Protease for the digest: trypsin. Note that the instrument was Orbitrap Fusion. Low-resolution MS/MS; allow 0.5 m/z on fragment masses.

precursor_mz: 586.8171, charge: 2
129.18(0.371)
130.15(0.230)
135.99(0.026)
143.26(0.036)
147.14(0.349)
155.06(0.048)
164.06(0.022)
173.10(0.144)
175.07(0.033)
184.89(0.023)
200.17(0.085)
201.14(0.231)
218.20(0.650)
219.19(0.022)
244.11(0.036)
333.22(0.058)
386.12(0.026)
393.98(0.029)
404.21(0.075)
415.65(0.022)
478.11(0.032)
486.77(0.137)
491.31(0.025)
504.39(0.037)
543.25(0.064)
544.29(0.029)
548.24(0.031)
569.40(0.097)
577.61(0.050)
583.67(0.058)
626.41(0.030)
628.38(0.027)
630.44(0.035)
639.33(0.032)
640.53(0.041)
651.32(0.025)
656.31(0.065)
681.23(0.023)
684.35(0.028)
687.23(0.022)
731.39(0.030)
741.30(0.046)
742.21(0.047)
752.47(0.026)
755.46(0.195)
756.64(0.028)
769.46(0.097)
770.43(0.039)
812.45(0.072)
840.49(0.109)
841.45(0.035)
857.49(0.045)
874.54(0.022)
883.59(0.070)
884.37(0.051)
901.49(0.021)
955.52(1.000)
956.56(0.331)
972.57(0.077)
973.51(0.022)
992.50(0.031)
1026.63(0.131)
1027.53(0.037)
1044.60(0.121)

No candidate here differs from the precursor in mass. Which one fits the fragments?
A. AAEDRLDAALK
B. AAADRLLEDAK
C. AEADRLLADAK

C

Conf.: almost certain
What each peak is: {"955.52": "b9", "218.20": "y2", "129.18": "y1-H2O", "147.14": "y1", "956.56": "b9 M+1", "201.14": "b2", "173.10": "a2", "486.77": "y9 2+", "1026.63": "b10", "840.49": "b8", "769.46": "b7", "200.17": "y2-H2O", "972.57": "y9", "404.21": "y4", "812.45": "a8", "883.59": "y8-H2O", "656.31": "b6", "543.25": "b5", "333.22": "y3", "770.43": "b7 M+1", "1027.53": "b10 M+1", "244.11": "a3", "630.44": "y6", "841.45": "b8 M+1", "639.33": "b6-NH3", "544.29": "b5 M+1", "628.38": "a6", "752.47": "b7-NH3", "973.51": "y9 M+1", "901.49": "y8"}